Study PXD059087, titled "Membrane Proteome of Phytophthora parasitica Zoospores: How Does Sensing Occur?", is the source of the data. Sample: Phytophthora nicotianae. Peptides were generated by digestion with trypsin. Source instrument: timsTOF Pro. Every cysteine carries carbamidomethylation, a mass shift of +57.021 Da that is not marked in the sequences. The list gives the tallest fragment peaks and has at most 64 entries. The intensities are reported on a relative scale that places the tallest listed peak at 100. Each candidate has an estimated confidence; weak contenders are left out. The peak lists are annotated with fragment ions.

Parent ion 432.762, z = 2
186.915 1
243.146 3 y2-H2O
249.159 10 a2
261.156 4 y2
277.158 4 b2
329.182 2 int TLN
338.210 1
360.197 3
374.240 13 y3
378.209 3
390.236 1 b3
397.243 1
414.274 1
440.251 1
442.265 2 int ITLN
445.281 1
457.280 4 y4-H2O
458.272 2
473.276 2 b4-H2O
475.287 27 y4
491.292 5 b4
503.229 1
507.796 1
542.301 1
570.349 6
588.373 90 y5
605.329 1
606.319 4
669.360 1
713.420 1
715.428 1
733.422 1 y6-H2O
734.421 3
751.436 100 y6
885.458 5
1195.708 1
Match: IYITLNK [0.99]
Mods: none; Bond coverage: 5 of 6; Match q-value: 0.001; Neutral mass: 863.509 Da; Residues whose order the peaks leave open: N6-K7